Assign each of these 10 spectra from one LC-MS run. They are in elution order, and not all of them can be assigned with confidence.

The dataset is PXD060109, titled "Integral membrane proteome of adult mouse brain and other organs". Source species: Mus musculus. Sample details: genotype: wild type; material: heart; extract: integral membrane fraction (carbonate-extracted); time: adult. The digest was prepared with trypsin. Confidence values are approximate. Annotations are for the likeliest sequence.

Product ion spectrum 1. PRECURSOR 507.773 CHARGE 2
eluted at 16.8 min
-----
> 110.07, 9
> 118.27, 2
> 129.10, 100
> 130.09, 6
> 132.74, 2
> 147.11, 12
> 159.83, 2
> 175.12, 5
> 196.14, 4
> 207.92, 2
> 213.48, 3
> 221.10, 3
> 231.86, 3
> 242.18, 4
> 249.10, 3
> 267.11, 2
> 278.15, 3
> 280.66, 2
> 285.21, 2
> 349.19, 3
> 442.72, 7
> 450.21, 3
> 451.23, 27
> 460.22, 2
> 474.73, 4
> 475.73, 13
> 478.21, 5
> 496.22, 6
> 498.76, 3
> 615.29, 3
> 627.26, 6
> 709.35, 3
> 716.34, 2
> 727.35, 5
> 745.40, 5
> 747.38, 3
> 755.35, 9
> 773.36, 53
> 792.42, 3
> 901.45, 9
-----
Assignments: 147.11: y1+ +K; 278.15: y2+ +M; 349.19: y3+ +A; 615.29: y5+ +HT[Formyl]; 716.34: y6+ +T; 773.36: y7+ +G; 901.45: y8+ +K; 451.23: y8++; 242.18: b2+ +IK; 129.10: y1-H2O+; 130.09: y1-NH3+; 460.22: y4-H2O+; 755.35: y7-H2O+; 442.72: y8-NH3++; 498.76: precursor-H2O++; 249.10: int HT[Formyl]-H2O; 267.11: int HT[Formyl]; 110.07: immonium H
Candidates:
1) IKGTHT[Formyl]AMK (confidence 90%)

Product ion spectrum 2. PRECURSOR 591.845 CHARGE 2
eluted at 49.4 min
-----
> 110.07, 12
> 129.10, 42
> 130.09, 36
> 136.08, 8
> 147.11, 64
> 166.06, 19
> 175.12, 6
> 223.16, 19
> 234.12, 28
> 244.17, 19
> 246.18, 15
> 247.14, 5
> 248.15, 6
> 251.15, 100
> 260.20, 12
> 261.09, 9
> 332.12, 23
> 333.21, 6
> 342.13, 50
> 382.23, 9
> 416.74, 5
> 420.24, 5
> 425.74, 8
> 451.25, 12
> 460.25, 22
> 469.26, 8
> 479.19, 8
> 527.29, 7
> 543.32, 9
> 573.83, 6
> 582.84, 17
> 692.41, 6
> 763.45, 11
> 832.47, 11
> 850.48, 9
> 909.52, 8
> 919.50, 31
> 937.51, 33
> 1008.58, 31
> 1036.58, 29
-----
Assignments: 147.11: y1+ +K; 246.18: y2+ +V; 333.21: y3+ +S; 420.24: y4+ +S; 832.47: y8+; 416.74: y8++; 543.32: y10++ +PR; 692.41: b6+; 763.45: b7+ +A; 382.23: b7++; 850.48: b8+ +S; 425.74: b8++; 937.51: b9+ +S; 469.26: b9++; 1036.58: b10+ +V; 129.10: y1-H2O+; 130.09: y1-NH3+; 919.50: b9-H2O+; 460.25: b9-H2O++; 909.52: a9+; 1008.58: a10+; 582.84: precursor-H2O++
Candidates:
1) PPRIEVASSVK (confidence 99%)

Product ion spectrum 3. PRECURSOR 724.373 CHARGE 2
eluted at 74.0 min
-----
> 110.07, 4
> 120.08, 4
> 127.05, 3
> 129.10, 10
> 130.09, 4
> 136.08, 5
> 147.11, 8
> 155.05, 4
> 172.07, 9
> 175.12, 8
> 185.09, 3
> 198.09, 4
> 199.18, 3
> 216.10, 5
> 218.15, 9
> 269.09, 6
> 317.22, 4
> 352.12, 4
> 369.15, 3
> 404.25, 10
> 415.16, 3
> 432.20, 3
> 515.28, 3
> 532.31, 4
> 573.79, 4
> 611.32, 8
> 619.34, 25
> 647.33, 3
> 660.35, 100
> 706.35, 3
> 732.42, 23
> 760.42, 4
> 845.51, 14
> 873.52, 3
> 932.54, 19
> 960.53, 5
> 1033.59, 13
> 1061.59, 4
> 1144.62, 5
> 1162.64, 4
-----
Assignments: 147.11: y1+ +K; 218.15: y2+ +A; 317.22: y3+ +V; 404.25: y4+ +S; 532.31: y5+ +Q; 619.34: y6+ +S; 732.42: y7+ +L; 845.51: y8+ +L; 932.54: y9+ +S; 1033.59: y10+ +T; 172.07: b2+ +GN; 415.16: b4+ +NT[Formyl]; 129.10: y1-H2O+; 130.09: y1-NH3+; 515.28: y5-NH3+; 1144.62: y11-H2O+; 155.05: b2-NH3+; 269.09: b3-NH3+; 198.09: int SQ-H2O; 216.10: int SQ
Candidates:
1) GNNT[Formyl]TSLLSQSVAK (confidence 80%)
2) GNNTT[Formyl]SLLSQSVAK (confidence 5%)
The site of the modification is ambiguous.

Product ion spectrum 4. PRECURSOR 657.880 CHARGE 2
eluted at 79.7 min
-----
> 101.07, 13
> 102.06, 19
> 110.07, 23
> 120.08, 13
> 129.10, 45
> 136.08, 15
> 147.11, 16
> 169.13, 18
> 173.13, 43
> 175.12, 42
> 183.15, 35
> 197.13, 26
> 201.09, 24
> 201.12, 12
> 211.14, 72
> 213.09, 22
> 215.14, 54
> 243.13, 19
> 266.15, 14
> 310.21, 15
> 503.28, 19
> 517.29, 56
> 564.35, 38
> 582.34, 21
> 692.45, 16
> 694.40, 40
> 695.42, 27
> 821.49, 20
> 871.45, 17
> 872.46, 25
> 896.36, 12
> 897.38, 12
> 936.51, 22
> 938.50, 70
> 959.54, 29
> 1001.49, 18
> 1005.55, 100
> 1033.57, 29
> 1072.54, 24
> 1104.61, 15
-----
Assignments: 175.12: y1+ +R; 694.40: y6+; 1005.55: y9+ +PS[Formyl]V; 503.28: y9++; 1104.61: y10+ +V; 211.14: b2+ +LP; 310.21: b3+ +V; 183.15: a2+; 110.07: immonium H
Candidates:
1) LPVPS[Formyl]VPATIHR (confidence 40%)

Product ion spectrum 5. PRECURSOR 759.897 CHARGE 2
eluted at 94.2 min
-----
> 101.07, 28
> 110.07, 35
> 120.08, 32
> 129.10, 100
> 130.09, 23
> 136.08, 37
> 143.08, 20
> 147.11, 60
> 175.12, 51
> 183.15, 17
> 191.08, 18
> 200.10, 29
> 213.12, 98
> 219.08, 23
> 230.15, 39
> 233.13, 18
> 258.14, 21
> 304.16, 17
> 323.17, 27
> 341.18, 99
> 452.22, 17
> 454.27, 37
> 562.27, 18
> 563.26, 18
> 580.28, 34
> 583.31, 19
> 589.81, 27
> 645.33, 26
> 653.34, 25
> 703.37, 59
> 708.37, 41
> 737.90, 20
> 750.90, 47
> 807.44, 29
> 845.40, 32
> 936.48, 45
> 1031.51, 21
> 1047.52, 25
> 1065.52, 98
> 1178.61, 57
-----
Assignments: 147.11: y1+ +K; 452.22: y4+ +SSM; 580.28: y5+ +Q; 708.37: y6+ +K; 807.44: y7+ +V; 936.48: y8+ +E; 1065.52: y9+ +E; 1178.61: y10+ +L; 589.81: y10++; 213.12: b2+ +[Formyl]-IA; 341.18: b3+ +Q; 454.27: b4+ +L; 583.31: b5+ +E; 129.10: y1-H2O+; 130.09: y1-NH3+; 562.27: y5-H2O+; 1047.52: y9-H2O+; 645.33: y11-NH3++; 323.17: b3-H2O+; 750.90: precursor-H2O++; 191.08: int SM-CO; 200.10: int AQ; 219.08: int SM; 101.07: immonium Q
Candidates:
1) [Formyl]-IAQLEEVKQSSMK (confidence 85%)

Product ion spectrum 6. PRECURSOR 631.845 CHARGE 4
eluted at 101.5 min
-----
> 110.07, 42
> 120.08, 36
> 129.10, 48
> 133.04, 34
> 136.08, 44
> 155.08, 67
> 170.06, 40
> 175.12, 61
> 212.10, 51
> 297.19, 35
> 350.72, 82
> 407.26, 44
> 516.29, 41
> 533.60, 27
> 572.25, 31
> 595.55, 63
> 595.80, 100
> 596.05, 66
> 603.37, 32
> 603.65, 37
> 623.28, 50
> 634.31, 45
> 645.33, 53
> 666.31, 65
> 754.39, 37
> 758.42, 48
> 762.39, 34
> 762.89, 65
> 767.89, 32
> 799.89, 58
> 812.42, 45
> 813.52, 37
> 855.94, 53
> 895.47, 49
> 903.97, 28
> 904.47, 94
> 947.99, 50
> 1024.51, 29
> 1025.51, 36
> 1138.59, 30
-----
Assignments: 175.12: y1+ +R; 666.31: y11++; 799.89: y14++ +PGL; 533.60: y14+++; 407.26: b3+ +HRI; 603.37: b5+ +PV; 350.72: b6++ +P; 813.52: b7+ +I; 634.31: y11-CH4SO++; 767.89: y14-CH4SO++; 904.47: y16-NH3++; 110.07: immonium H; 136.08: immonium Y
Candidates:
1) HRIPVPILPGLPM[Oxidation]N[Deamidated]NHGNYIVR (confidence 35%)
2) HRIPVPILPGLPM[Oxidation]NNHGN[Deamidated]YIVR (confidence 20%)
3) HRIPVPILPGLPM[Oxidation]NN[Deamidated]HGNYIVR (confidence 15%)
The site of the modification is ambiguous.

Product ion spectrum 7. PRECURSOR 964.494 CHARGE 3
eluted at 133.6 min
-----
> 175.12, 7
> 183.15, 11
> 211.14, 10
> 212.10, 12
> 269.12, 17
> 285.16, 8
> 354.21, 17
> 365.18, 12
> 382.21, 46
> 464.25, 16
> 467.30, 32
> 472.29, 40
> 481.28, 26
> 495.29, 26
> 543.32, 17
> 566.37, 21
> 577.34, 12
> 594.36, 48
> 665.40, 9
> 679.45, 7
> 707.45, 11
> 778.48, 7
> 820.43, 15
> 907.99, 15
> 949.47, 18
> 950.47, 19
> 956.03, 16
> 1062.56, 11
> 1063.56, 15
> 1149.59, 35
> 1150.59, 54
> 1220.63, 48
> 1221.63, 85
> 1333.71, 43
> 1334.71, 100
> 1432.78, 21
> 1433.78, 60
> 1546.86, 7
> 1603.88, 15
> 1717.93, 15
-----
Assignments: nothing assigned
Candidates: none found

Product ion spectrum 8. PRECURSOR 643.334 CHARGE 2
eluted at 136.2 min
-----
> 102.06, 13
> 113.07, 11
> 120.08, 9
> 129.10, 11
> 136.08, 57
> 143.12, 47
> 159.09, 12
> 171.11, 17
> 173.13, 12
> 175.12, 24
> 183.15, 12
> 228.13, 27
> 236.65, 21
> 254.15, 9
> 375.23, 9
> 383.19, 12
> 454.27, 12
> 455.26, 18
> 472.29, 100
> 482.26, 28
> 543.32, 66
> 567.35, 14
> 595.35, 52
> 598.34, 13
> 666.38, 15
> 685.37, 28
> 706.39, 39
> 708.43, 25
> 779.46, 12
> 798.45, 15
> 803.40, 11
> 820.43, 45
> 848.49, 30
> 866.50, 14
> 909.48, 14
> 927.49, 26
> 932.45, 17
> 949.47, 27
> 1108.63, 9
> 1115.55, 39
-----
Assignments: 175.12: y1+ +R; 598.34: y4+ +YLF; 685.37: y5+ +S; 798.45: y6+ +L; 927.49: y7+ +T[Formyl]; 1115.55: y9+ +GM; 171.11: b2+ +GL; 228.13: b3+ +G; 909.48: y7-H2O+; 143.12: a2+; 120.08: immonium F; 136.08: immonium Y
Candidates:
1) GLGMT[Formyl]LSYLFR (confidence 90%)

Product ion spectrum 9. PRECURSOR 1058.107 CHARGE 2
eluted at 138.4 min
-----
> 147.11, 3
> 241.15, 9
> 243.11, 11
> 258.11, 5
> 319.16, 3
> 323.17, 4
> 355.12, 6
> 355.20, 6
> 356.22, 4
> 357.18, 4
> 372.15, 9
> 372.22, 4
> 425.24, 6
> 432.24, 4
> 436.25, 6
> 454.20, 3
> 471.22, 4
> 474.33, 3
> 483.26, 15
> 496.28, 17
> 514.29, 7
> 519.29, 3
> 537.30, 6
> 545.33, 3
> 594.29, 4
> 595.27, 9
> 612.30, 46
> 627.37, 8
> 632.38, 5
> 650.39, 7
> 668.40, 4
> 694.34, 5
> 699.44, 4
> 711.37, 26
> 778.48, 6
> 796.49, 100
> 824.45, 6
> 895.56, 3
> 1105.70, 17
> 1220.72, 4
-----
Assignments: 147.11: y1+ +K; 474.33: y4+ +LTI; 699.44: y6+ +PQ; 796.49: y7+ +P; 895.56: y8+ +V; 1105.70: y10+ +PL; 1220.72: y11+ +D; 241.15: b2+ +[Formyl]-LV; 355.20: b3+ +N; 483.26: b4+ +Q; 612.30: b5+ +E; 711.37: b6+ +V; 824.45: b7+ +L; 778.48: y7-H2O+; 594.29: b5-H2O+; 595.27: b5-NH3+; 694.34: b6-NH3+; 243.11: int NQ; 258.11: int QE; 323.17: int PPQ; 357.18: int QEV; 372.15: int NQE; 425.24: int DPLV; 436.25: int PPQL; 471.22: int VNQE; 537.30: int PPQLT; 632.38: int PLVPPQ; 650.39: int PPQLTI
Candidates:
1) [Formyl]-LVNQEVLADPLVPPQLTIK (confidence 90%)

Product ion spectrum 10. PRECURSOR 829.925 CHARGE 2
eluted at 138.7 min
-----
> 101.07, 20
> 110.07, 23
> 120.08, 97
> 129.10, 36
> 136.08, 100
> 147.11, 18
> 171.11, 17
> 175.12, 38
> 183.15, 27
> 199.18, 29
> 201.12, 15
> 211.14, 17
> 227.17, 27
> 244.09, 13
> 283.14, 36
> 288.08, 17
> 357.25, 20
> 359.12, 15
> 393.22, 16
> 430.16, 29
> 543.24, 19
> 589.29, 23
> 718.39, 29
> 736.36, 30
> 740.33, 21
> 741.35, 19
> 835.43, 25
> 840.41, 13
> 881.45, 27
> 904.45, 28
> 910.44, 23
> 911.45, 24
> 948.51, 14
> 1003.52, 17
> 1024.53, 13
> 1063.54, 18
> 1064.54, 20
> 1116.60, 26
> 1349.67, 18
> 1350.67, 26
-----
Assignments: 147.11: y1+ +K; 904.45: y8+; 1003.52: y9+ +V; 1116.60: y10+ +L; 288.08: b3+ +DDG; 359.12: b4+ +A; 430.16: b5+ +A; 543.24: b6+ +I; 129.10: y1-H2O+; 101.07: immonium Q
Candidates:
1) DDGAAILVAVS[Formyl]NMVQK (confidence 35%)